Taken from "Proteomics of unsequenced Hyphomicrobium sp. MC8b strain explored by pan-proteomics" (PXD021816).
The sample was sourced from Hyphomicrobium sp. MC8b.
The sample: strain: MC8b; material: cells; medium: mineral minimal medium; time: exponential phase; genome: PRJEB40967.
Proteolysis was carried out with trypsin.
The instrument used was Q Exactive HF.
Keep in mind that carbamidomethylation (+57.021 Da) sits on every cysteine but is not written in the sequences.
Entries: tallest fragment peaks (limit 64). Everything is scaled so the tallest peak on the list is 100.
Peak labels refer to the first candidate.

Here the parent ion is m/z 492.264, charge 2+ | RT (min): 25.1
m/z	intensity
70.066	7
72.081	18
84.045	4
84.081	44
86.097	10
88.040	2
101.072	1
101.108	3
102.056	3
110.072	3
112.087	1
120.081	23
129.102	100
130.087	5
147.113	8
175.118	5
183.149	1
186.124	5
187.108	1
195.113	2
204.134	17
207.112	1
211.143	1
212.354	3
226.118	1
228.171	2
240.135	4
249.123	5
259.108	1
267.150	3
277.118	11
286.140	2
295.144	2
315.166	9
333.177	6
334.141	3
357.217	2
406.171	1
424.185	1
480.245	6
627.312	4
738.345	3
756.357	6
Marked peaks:
147.113 → y1 +K
204.134 → y2 +G
333.177 → y3 +E
480.245 → y4 +F
627.312 → y5 +F
756.357 → y6 +E
228.171 → b2 +VK
357.217 → b3 +E
129.102 → y1-H2O
130.087 → y1-NH3
186.124 → y2-H2O
187.108 → y2-NH3
315.166 → y3-H2O
738.345 → y6-H2O
211.143 → b2-NH3
334.141 → int FEG
424.185 → int EFF
72.081 → V immonium
84.045 → E-H2O immonium
84.081 → K-NH3 immonium
101.108 → K immonium
102.056 → E immonium
120.081 → F immonium
Putative peptide: VKEFFEGK
Est. probability: 99%
Mods: none
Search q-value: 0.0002
Residues whose order the peaks leave open: V1-K2